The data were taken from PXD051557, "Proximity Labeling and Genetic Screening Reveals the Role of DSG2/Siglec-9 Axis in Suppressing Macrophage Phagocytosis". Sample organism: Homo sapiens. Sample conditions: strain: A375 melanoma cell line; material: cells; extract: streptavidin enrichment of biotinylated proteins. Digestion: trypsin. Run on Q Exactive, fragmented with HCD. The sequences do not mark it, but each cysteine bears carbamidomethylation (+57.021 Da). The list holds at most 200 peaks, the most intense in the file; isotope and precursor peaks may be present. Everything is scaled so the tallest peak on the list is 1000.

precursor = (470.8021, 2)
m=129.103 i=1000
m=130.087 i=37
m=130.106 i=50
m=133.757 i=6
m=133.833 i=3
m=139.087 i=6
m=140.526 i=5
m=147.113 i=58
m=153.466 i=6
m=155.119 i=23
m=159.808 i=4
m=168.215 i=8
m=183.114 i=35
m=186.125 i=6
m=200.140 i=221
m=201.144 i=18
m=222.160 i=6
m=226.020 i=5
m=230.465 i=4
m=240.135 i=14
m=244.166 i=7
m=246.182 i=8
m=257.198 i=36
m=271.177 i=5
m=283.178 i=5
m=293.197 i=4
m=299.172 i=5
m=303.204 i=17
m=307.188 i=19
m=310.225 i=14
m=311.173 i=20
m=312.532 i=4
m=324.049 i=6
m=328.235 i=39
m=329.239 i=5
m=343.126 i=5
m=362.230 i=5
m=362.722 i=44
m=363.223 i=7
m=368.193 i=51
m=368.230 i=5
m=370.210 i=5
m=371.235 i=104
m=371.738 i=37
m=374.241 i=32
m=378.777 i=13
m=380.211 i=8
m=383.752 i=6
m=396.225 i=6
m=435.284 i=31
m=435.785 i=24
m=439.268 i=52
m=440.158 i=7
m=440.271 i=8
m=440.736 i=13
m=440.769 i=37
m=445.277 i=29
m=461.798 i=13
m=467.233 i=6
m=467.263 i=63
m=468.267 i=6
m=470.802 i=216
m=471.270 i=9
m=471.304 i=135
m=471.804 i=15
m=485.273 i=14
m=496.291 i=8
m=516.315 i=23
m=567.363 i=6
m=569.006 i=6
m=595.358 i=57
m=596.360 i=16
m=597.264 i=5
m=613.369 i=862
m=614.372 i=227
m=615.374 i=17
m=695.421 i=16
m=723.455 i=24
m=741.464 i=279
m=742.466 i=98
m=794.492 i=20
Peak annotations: 147.113 -> y1 +K; 246.182 -> y2 +V; 303.204 -> y3 +G; 374.241 -> y4 +A; 445.277 -> y5 +A; 516.315 -> y6 +A; 613.369 -> y7 +P; 307.188 -> y7++; 741.464 -> y8 +K; 371.235 -> y8++; 435.284 -> y9++ +K; 200.140 -> b2 +AK; 328.235 -> b3 +K; 567.363 -> b6 +PAA; 695.421 -> b8 +AG; 794.492 -> b9 +V; 129.103 -> y1-H2O; 130.087 -> y1-NH3; 362.722 -> y8-NH3++; 183.114 -> b2-NH3; 310.225 -> b3-H2O; 461.798 -> parent-H2O++; 470.802 -> parent++; 240.135 -> internal-PAA; 257.198 -> internal-KK; 299.172 -> internal-AAGV; 311.173 -> internal-PAAA; 368.193 -> internal-PAAAG; 368.230 -> internal-KPAA; 467.263 -> internal-PAAAGV; 130.106 -> y1-H2O M+1; 201.144 -> b2 M+1; 329.239 -> b3 M+1; 363.223 -> y8-NH3++ M+1; 371.738 -> y8++ M+1; 435.785 -> y9++ M+1; 468.267 -> internal-PAAAGV M+1; 471.304 -> parent++ M+1; 471.804 -> parent++ M+2; 614.372 -> y7 M+1; 615.374 -> y7 M+2; 742.466 -> y8 M+1
Shortlist: {"AKKPAAAGVK": "confident"}
Molecular formula: C42H77N13O11
Calculated monoisotopic mass: 939.5866 Da
Explained intensity: 90%
Protein match: Histone H1.5 (H1-5, P16401)
Precursor neutral mass: 939.590 Da